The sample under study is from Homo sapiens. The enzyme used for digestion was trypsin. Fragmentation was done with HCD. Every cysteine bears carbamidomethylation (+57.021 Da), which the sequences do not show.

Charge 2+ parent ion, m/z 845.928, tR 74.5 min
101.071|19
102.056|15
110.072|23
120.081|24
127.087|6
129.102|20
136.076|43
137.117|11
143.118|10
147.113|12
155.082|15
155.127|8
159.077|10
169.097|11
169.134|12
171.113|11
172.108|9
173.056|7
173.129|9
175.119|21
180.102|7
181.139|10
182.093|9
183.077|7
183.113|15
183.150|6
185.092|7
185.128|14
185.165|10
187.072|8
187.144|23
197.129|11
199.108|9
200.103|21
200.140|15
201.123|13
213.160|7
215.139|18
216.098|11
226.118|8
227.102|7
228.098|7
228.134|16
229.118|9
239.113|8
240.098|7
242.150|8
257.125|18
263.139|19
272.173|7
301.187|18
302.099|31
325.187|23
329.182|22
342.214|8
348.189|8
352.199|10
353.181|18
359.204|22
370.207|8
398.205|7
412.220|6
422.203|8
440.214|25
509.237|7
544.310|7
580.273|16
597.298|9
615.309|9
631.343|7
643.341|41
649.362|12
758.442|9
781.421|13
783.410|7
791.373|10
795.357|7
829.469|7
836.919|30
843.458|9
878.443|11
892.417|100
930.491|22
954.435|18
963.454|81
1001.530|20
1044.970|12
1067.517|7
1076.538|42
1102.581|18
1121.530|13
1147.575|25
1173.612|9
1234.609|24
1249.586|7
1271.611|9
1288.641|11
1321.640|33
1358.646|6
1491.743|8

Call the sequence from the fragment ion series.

The precursor at m/z 845.928, charge 2+, has a neutral mass of 1689.841 Da.

Here is the y series, read from the C-terminus and starting from water plus a proton (19.018):
y1 175.119: +156.101 = R
y2 272.173: +97.054 = P
y3 359.204: +87.031 = S
y? 795.357: +436.153 = unidentified residues
y? 892.417: +97.060 = P
y? 963.454: +71.037 = A
y? 1076.538: +113.084 = L/I
y? 1147.575: +71.037 = A
y? 1234.609: +87.034 = S
y? 1321.640: +87.031 = S
y? 1491.743: +170.103 = a gap that could be A + V, or G + L/I
Step from the final y ion to the whole peptide (MH+): 199.11 = a gap that could be A + Q

b series, N-terminal residue first, counted from a proton (1.007):
b2 200.103: +199.096 = a gap that could be A + Q
b3 257.125: +57.022 = G
b4 370.207: +113.082 = L/I
b? 615.309: +245.102 = a gap that could be M + N

Partial sequence: (199.096 Da)GLSSALAP(436.153 Da)SPR. Read L as L or I.

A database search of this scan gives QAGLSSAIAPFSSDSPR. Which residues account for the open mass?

199.096 Da is QA, whose residues add up to 199.096.
436.153 Da is FSSD, whose residues add up to 436.159.
Total: 1689.832 Da calculated, 1689.841 Da from the precursor.

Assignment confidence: high, 99%
Assigned peaks: 892.417 [y_8]; 963.454 [y_9]; 1076.538 [y_10]; 1321.640 [y_13]; 836.919 [precursor-H2O 2+]; 440.214 [b_5-NH3]; 1147.575 [y_11]; 120.081 [imm(F)]; 1234.609 [y_12]; 329.182 [int(AGLS)]; 359.204 [y_3]; 200.103 [b_2]; 175.119 [y_1]; 101.071 [a_1]; 353.181 [b_4-NH3]; 257.125 [b_3]; 183.113 [int(LS-H2O)]; 185.128 [int(AI)]; 781.421 [b_9-H2O]; 201.123 [int(LS)]; 171.113 [int(GL)]; 169.097 [int(AP)]; 352.199 [b_4-H2O]; 143.118 [int(GL-CO)]; 159.077 [int(SA)]; 597.298 [b_7-H2O]; 182.093 [b_2-H2O]; 615.309 [b_7]; 173.129 [int(LS-CO)]; 172.108 [a_2]; 1491.743 [y_15]; 370.207 [b_4]; 239.113 [b_3-H2O]; 242.150 [int(AGL)]; 342.214 [a_4]; 272.173 [y_2]; 185.092 [int(SP)]; 240.098 [b_3-NH3]; 795.357 [y_7]; 183.077 [b_2-NH3]